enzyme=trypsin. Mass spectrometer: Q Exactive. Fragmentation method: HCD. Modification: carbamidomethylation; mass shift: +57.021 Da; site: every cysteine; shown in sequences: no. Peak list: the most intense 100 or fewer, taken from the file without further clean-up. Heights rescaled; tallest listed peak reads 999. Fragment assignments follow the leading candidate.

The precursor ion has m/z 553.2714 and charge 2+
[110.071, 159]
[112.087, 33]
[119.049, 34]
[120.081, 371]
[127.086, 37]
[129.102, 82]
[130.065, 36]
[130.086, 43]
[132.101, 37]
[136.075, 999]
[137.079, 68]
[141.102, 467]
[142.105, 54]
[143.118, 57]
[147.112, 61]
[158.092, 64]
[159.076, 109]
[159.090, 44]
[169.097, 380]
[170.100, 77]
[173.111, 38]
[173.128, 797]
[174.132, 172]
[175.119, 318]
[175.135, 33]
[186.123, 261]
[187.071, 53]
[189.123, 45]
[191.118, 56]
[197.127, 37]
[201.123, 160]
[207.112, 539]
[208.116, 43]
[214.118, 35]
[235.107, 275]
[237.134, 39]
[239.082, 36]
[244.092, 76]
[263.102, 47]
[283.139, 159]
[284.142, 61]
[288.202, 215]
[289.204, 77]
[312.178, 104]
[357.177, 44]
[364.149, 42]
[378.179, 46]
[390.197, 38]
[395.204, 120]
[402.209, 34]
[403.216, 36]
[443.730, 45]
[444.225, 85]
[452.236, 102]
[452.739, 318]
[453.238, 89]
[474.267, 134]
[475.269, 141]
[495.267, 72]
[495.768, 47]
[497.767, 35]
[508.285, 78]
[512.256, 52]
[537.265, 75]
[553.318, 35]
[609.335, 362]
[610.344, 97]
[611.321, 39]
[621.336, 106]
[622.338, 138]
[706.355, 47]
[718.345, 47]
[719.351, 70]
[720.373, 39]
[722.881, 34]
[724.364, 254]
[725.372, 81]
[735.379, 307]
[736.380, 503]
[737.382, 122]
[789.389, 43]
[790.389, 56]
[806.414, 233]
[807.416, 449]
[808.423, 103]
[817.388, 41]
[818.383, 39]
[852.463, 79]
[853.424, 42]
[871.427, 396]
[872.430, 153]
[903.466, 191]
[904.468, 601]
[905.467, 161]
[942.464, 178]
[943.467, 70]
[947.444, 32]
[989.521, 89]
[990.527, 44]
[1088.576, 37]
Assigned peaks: 175.12 (y(1)); 395.20 (y(3)); 508.29 (y(4)); 609.34 (y(5)); 724.36 (y(6)); 871.43 (y(7)); 942.46 (y(8)); 235.11 (b(2)); 158.09 (y(1)-NH3); 378.18 (y(3)-NH3); 706.36 (y(6)-H2O); 853.42 (y(7)-H2O); 207.11 (a(2)); 364.15 (int FDT); 112.09 (immonium R-NH3); 120.08 (immonium F); 136.08 (immonium Y); 137.08 (immonium Y isotope); 208.12 (a(2) isotope); 610.34 (y(5) isotope); 725.37 (y(6) isotope); 872.43 (y(7) isotope); 943.47 (y(8) isotope)
Peptide candidates:
- YAFDTLGYR, 99%
Calculated monoisotopic mass: 1104.5240 Da
Error: +3.8 ppm
Backbone bonds with an ion: 7 of 8
Observed mass: 1104.528 Da
Order not shown by the fragments: G7-Y8